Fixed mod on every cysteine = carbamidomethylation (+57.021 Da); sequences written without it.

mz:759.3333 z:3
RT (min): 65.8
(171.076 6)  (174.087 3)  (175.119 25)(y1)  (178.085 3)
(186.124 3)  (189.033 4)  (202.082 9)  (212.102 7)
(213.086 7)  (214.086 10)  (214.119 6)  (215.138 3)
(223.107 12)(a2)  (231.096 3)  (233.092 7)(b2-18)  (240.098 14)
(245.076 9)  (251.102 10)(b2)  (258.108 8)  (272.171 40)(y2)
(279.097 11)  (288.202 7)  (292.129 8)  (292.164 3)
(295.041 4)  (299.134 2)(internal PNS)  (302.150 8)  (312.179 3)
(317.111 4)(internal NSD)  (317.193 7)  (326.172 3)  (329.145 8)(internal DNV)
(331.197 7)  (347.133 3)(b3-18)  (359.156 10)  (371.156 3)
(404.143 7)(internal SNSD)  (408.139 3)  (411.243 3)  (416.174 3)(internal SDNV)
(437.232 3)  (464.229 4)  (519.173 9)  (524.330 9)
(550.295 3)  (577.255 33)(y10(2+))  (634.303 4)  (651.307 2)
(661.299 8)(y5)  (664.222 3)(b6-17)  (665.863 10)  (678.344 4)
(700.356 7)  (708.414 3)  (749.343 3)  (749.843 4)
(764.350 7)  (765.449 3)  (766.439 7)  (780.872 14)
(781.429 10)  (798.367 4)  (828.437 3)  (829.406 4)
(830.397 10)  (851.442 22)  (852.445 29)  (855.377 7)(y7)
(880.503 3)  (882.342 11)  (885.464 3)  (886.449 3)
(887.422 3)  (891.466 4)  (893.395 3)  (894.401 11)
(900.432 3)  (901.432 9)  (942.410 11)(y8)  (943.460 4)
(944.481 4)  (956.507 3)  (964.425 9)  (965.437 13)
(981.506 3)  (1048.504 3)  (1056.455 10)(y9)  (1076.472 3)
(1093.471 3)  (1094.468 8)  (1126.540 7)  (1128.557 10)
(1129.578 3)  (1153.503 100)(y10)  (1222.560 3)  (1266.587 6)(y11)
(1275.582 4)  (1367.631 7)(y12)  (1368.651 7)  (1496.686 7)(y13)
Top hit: YSNSDNVETIPNSGHMEEPR, confident
PTMs: none | Elemental formula: C93H142N28O37S | Calculated mass: 2274.9811 Da | Intensity explained: 39% | Protein: Metabotropic glycine receptor (Gpr158, Q8C419) | Organism: Mus musculus | Precursor neutral mass: 2274.978 Da

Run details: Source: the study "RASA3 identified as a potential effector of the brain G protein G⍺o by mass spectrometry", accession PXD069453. This one is from Mus musculus. Experimental condition: material: whole brain lysate immunoprecipitate; treatment: anti-Gαo IP, GDP; dose: 100 µM nucleotide; extract: gel plug in-gel tryptic digest. Proteolytic enzyme: trypsin. Spectra from Q Exactive Plus, fragmentation method HCD.